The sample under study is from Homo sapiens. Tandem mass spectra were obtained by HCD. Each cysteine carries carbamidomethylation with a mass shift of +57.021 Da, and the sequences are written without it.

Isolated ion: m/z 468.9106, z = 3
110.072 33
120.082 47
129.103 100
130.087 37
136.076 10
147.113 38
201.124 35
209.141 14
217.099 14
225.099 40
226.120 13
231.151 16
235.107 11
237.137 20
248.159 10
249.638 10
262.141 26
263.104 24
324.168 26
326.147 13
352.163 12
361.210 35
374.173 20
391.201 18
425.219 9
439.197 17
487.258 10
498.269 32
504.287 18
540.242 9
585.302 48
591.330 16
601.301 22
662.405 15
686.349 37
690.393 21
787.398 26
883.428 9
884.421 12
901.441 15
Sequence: KFDLNTTSHVDK
Match confidence: 0.99
Next best: none in contention
Elemental formula: C61H97N17O21
Monoisotopic mass: 1403.7045 Da
Precursor error: +3.9 ppm
Matched intensity: 83%
Bonds covered: 9 of 11
Protein's organism: Homo sapiens
Residues the ladder does not order: K1-D3
Assignments:
147.113 y1
262.141 y2
361.210 y3
498.269 y4
249.638 y4(2+)
585.302 y5
686.349 y6
787.398 y7
901.441 y8
391.201 b3
504.287 b4
129.103 y1-H2O
130.087 y1-NH3
883.428 y8-H2O
884.421 y8-NH3
374.173 b3-NH3
487.258 b4-NH3
601.301 b5-NH3
209.141 internal HV-CO
225.099 internal SH
235.107 internal FD-CO
237.137 internal HV
263.104 internal FD
324.168 internal SHV
326.147 internal TSH
352.163 internal HVD
425.219 internal TSHV
439.197 internal SHVD
110.072 imm H
120.082 imm F